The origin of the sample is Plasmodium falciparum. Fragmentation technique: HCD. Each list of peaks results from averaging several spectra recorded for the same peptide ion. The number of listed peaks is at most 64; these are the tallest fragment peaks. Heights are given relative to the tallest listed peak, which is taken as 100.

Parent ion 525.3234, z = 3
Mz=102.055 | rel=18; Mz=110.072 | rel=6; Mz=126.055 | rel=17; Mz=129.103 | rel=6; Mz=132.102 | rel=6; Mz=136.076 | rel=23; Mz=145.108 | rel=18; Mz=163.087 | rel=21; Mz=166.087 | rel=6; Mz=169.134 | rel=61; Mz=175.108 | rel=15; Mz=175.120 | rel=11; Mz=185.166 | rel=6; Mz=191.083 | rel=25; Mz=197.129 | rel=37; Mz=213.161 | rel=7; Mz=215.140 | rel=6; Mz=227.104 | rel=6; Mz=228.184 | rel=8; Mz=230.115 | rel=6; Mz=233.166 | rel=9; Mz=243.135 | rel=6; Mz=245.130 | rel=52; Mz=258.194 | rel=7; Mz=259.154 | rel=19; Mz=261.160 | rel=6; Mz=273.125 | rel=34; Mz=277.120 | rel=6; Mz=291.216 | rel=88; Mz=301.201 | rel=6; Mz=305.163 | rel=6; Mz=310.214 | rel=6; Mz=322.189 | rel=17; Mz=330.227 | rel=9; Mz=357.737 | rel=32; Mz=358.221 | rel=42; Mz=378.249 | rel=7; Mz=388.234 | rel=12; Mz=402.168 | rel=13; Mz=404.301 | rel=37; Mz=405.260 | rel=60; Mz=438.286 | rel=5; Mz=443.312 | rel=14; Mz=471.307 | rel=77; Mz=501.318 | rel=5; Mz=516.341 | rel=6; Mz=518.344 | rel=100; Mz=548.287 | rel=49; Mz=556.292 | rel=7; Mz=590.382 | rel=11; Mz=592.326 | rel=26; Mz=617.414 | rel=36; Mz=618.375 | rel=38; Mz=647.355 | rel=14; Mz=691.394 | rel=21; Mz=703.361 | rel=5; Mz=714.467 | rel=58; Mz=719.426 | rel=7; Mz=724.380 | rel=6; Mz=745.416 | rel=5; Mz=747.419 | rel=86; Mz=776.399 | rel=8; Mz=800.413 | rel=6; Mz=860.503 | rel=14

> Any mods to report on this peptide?
Yes. Present: an iTRAQ 4-plex tag on the N-terminus and an iTRAQ 4-plex tag on K11.

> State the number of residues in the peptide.
Its length is 11 residues.

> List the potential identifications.
[+144.1021]-NVLFEIPVLNK[+144.1021]
Probability correct: 99%

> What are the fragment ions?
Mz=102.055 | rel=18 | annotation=imm. E; Mz=110.072 | rel=6 | annotation=none; Mz=126.055 | rel=17 | annotation=none; Mz=129.103 | rel=6 | annotation=none; Mz=132.102 | rel=6 | annotation=none; Mz=136.076 | rel=23 | annotation=none; Mz=145.108 | rel=18 | annotation=tag ion; Mz=163.087 | rel=21 | annotation=none; Mz=166.087 | rel=6 | annotation=none; Mz=169.134 | rel=61 | annotation=int PV-CO; Mz=175.108 | rel=15 | annotation=none; Mz=175.120 | rel=11 | annotation=none; Mz=185.166 | rel=6 | annotation=int VL-CO; Mz=191.083 | rel=25 | annotation=none; Mz=197.129 | rel=37 | annotation=int PV; Mz=213.161 | rel=7 | annotation=int VL; Mz=215.140 | rel=6 | annotation=int EI-CO; Mz=227.104 | rel=6 | annotation=none; Mz=228.184 | rel=8 | annotation=none; Mz=230.115 | rel=6 | annotation=none; Mz=233.166 | rel=9 | annotation=int LF-CO; Mz=243.135 | rel=6 | annotation=int EI; Mz=245.130 | rel=52 | annotation=none; Mz=258.194 | rel=7 | annotation=none; Mz=259.154 | rel=19 | annotation=b1; Mz=261.160 | rel=6 | annotation=int LF; Mz=273.125 | rel=34 | annotation=none; Mz=277.120 | rel=6 | annotation=int FE; Mz=291.216 | rel=88 | annotation=y1; Mz=301.201 | rel=6 | annotation=none; Mz=305.163 | rel=6 | annotation=none; Mz=310.214 | rel=6 | annotation=int IPV; Mz=322.189 | rel=17 | annotation=none; Mz=330.227 | rel=9 | annotation=a2; Mz=357.737 | rel=32 | annotation=y5^2; Mz=358.221 | rel=42 | annotation=b2; Mz=378.249 | rel=7 | annotation=none; Mz=388.234 | rel=12 | annotation=y2-NH3; Mz=402.168 | rel=13 | annotation=none; Mz=404.301 | rel=37 | annotation=none; Mz=405.260 | rel=60 | annotation=y2; Mz=438.286 | rel=5 | annotation=none; Mz=443.312 | rel=14 | annotation=a3; Mz=471.307 | rel=77 | annotation=b3; Mz=501.318 | rel=5 | annotation=y3-NH3; Mz=516.341 | rel=6 | annotation=none; Mz=518.344 | rel=100 | annotation=y3; Mz=548.287 | rel=49 | annotation=none; Mz=556.292 | rel=7 | annotation=none; Mz=590.382 | rel=11 | annotation=a4; Mz=592.326 | rel=26 | annotation=none; Mz=617.414 | rel=36 | annotation=y4; Mz=618.375 | rel=38 | annotation=b4; Mz=647.355 | rel=14 | annotation=none; Mz=691.394 | rel=21 | annotation=none; Mz=703.361 | rel=5 | annotation=none; Mz=714.467 | rel=58 | annotation=y5; Mz=719.426 | rel=7 | annotation=a5; Mz=724.380 | rel=6 | annotation=none; Mz=745.416 | rel=5 | annotation=none; Mz=747.419 | rel=86 | annotation=b5; Mz=776.399 | rel=8 | annotation=none; Mz=800.413 | rel=6 | annotation=none; Mz=860.503 | rel=14 | annotation=b6

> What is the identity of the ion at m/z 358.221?
The m/z 358.221 peak is b2, meaning the first 2 residues (NV), charge 1+.

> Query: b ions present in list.
b1, b2, b3, b4, b5 and b6.